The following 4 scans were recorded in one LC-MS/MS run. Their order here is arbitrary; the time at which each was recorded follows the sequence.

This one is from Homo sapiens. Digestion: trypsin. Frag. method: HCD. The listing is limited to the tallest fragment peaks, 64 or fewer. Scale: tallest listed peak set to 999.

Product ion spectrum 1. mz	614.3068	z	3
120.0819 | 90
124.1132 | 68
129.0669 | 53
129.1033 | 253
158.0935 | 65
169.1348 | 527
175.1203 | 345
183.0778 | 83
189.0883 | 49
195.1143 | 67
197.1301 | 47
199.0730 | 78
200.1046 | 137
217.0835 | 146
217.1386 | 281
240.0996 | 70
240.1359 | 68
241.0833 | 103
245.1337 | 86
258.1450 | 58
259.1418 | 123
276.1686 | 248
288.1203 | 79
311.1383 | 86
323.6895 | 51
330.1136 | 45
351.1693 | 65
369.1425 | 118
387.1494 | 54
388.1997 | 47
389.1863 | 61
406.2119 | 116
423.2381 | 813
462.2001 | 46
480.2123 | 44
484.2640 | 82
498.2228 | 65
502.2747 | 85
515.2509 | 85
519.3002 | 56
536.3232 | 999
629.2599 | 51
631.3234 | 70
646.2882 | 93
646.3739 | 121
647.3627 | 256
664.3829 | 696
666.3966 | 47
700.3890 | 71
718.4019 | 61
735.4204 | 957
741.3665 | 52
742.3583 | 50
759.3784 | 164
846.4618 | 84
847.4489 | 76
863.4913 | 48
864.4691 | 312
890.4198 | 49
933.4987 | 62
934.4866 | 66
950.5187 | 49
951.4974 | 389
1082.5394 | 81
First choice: LMKEEQMSQ[Deamidated]AQLFTR
Est. probability: 0.99
Labelled peaks: immonium F (120.0819), y1-17 (158.0935), y1 (175.1203), internal SQ[Deamidated]-28 (189.0883), internal SQ[Deamidated]-18 (199.0730), internal AQ (200.1046), internal SQ[Deamidated] (217.0835), a2 (217.1386), internal KE-18 (240.1359), b2 (245.1337), internal KE (258.1450), y2-17 (259.1418), y2 (276.1686), internal SQ[Deamidated]A (288.1203), y5-18^2 (323.6895), internal MKE (389.1863), y3-17 (406.2119), y3 (423.2381), b4-18 (484.2640), b4 (502.2747), internal KEEQ (515.2509), y4-17 (519.3002), y4 (536.3232), b5 (631.3234), y5-18 (646.3739), y5-17 (647.3627), y5 (664.3829), y6 (735.4204), b6-18 (741.3665), b6 (759.3784), y7-18 (846.4618), y7 (864.4691), b7 (890.4198), y8 (951.4974), y9 (1082.5394)
RT (min): 44.0

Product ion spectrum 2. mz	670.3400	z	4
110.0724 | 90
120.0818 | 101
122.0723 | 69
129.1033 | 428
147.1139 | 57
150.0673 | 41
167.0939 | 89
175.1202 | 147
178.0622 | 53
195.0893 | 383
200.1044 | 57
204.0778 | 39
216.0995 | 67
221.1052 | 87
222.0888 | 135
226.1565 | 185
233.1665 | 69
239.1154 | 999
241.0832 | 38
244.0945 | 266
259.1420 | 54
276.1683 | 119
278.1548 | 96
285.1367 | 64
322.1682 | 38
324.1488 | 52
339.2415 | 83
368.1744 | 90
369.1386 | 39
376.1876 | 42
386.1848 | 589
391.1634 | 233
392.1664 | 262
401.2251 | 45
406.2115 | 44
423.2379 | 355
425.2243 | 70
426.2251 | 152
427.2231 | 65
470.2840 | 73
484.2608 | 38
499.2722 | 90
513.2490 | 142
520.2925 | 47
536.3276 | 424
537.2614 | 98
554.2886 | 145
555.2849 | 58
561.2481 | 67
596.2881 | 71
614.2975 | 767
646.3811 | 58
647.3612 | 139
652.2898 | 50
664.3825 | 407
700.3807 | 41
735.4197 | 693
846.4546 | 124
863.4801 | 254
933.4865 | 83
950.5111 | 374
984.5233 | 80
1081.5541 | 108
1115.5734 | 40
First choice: THFLDPKLMKEEQMSQAQLFTR
Est. probability: 0.90
Labelled peaks: immonium H (110.0724), immonium F (120.0818), y1 (175.1202), internal QA (200.1044), internal SQ (216.0995), b2-18 (221.1052), internal PK (226.1565), b2 (239.1154), y2-17 (259.1420), y2 (276.1683), internal HF (285.1367), internal PKL (339.2415), b3-18 (368.1744), internal FLD (376.1876), b3 (386.1848), y3-17 (406.2115), y3 (423.2379), internal PKLM (470.2840), b4 (499.2722), internal HFLD (513.2490), y4 (536.3276), b5-18 (596.2881), b5 (614.2975), y5-17 (647.3612), y5 (664.3825), y6 (735.4197), y7-17 (846.4546), y7 (863.4801), y8-17 (933.4865), y8 (950.5111), y9 (1081.5541)
RT (min): 50.1

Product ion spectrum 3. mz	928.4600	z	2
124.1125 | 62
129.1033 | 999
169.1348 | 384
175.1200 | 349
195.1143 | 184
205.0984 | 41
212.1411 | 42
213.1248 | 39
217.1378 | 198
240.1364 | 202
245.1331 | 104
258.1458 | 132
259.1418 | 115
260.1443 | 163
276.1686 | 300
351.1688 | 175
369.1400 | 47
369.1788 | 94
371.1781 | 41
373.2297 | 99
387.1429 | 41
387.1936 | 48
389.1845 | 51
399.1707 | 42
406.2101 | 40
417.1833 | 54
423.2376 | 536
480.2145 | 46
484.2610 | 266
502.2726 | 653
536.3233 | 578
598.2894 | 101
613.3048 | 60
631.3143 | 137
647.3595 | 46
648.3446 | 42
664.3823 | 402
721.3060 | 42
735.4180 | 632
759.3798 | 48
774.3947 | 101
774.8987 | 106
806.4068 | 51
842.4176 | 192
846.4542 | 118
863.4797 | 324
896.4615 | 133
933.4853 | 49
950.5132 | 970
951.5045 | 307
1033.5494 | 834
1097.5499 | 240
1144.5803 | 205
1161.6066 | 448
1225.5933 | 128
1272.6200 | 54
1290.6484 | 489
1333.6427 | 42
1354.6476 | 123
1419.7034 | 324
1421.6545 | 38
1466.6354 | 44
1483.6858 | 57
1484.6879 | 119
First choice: LMKEEQM[Oxidation]SQAQLFTR
Est. probability: 0.99
Labelled peaks: y1 (175.1200), a2 (217.1378), internal KE-18 (240.1364), b2 (245.1331), internal KE (258.1458), y2-17 (259.1418), internal MK (260.1443), y2 (276.1686), b3 (373.2297), y3-17 (406.2101), y3 (423.2376), b4-18 (484.2610), b4 (502.2726), y4 (536.3233), y10^2 (613.3048), b5 (631.3143), y5-17 (647.3595), y5 (664.3823), y6 (735.4180), b6 (759.3798), y13-64^2 (774.3947), y13-64^2 M+1 (774.8987), y13^2 (806.4068), b7-64 (842.4176), y7-17 (846.4542), y7 (863.4797), parent-64^2 (896.4615), y8-17 (933.4853), y8 (950.5132), y9-64 (1033.5494), y9 (1097.5499), y10-64 (1161.6066), y10 (1225.5933), y11-64 (1290.6484), y11 (1354.6476), y12-64 (1419.7034), y12 (1483.6858)
RT (min): 35.9

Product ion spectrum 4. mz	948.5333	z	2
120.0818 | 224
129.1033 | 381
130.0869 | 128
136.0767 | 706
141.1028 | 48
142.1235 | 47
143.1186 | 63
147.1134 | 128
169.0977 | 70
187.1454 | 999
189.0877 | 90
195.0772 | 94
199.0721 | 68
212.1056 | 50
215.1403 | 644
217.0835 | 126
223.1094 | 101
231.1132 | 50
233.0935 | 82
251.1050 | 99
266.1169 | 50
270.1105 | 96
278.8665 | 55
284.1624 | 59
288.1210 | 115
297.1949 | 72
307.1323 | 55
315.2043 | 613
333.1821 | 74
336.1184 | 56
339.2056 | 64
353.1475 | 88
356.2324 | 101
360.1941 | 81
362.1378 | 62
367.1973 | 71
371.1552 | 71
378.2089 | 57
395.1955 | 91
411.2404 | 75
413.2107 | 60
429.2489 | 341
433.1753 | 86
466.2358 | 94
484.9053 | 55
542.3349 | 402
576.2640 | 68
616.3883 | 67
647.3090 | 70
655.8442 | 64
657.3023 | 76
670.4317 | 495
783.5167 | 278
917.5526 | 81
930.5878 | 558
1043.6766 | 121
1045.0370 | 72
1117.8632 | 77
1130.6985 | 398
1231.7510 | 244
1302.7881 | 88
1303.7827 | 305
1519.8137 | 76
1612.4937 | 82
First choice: TLYSEATSLFIKLNPAK
Est. probability: 0.99
Labelled peaks: immonium F (120.0818), y1-18 (129.1033), y1-17 (130.0869), immonium Y (136.0767), internal PA-28 (141.1028), y1 (147.1134), internal PA (169.0977), a2 (187.1454), internal TS (189.0877), internal SE-18 (199.0721), internal NP (212.1056), b2 (215.1403), internal SE (217.0835), internal YS-28 (223.1094), internal YS-18 (233.0935), internal YS (251.1050), internal SEA-18 (270.1105), internal SEA (288.1210), y3-18 (297.1949), y3 (315.2043), internal KLN (356.2324), b3-18 (360.1941), b3 (378.2089), y4-18 (411.2404), y4 (429.2489), y5 (542.3349), b5-18 (576.2640), y11^2 (616.3883), b6-18 (647.3090), y6 (670.4317), y7 (783.5167), y8 (930.5878), y9 (1043.6766), y10 (1130.6985), y11 (1231.7510), y12 (1302.7881)
RT (min): 59.2